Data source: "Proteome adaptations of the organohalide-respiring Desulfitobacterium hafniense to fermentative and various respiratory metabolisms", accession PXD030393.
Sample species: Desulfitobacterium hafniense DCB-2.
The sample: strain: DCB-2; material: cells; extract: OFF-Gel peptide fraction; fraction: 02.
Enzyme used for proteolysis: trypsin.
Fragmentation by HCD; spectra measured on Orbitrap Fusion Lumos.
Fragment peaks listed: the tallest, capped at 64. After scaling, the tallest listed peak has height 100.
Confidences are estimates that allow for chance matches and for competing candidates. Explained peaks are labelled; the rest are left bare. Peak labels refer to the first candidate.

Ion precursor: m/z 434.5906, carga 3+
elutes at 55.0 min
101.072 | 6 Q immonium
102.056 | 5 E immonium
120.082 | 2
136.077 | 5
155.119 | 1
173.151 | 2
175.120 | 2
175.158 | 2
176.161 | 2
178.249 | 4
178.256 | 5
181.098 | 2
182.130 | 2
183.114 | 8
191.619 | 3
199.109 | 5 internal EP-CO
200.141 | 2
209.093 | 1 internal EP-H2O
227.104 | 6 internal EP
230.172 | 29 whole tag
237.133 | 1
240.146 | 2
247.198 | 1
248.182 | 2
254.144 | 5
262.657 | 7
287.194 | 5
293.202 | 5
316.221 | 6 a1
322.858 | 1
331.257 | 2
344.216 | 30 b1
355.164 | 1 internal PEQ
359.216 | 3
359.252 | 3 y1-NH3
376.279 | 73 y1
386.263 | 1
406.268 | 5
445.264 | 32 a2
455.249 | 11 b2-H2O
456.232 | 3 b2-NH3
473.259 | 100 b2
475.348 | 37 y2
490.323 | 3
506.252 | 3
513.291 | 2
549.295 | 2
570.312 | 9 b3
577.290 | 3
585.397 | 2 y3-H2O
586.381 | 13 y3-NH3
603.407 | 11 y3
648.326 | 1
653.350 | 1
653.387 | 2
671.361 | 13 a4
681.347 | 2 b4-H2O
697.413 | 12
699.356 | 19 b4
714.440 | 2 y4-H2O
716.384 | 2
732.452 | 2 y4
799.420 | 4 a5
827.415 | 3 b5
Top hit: [+229.1629]-NEPEQVK[+229.1629]
Posterior probability: 0.99
Precursor mass error: +8.2 ppm; Bond coverage: 6 of 6; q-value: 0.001; Source protein: GMP synthase [glutamine-hydrolyzing] (guaA, B8FNW7); Precursor neutral mass: 1300.750 Da; Stretches of unproven order: none